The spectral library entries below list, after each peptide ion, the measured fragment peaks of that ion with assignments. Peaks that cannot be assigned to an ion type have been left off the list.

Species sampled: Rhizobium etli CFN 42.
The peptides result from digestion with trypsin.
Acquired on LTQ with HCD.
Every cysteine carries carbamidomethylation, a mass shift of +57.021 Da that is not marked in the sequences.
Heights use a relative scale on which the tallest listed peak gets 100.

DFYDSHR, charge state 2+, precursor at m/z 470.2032
110.072 8 imm(H)
112.087 3 imm(R-NH3)
120.081 19 imm(F)
136.076 33 imm(Y)
158.093 2 y1-NH3
175.120 27 y1
235.109 100 a2
263.104 13 b2
312.179 3 y2
330.150 3 y5-H2O^2
339.155 11 y5^2
399.212 39 y3
412.690 6 y6^2
514.239 50 y4
659.292 2 y5-H2O
660.277 4 y5-NH3
677.303 80 y5
Confidence: 99%

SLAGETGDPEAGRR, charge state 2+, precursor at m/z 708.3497
173.129 11 a2
175.120 16 y1
201.124 9 b2
258.110 3 internal AGE
272.162 3 b3
274.105 3 internal TGD
288.120 1 internal GET
329.183 2 b4
359.158 2 internal AGET
430.231 3 a5
440.215 3 b5-H2O
458.227 6 b5
459.281 8 y4
479.739 7 y9^2
511.265 11 internal PEAGR
531.279 1 a6
541.263 3 b6-H2O
559.275 4 b6
572.773 4 y11^2
608.291 8 y12^2
664.835 3 y13^2
667.363 5 y6-H2O
668.350 11 y6-NH3
685.377 100 y6
699.345 6 precursor-H2O^2
713.314 6 b8-H2O
731.324 29 b8
840.399 3 y8-NH3
857.432 1 y8
941.448 5 y9-NH3
957.417 1 b10
1127.513 4 y11-NH3
1144.532 3 y11
1198.542 3 y12-NH3
1215.567 3 y12
1241.584 5 b13
Confidence: 99%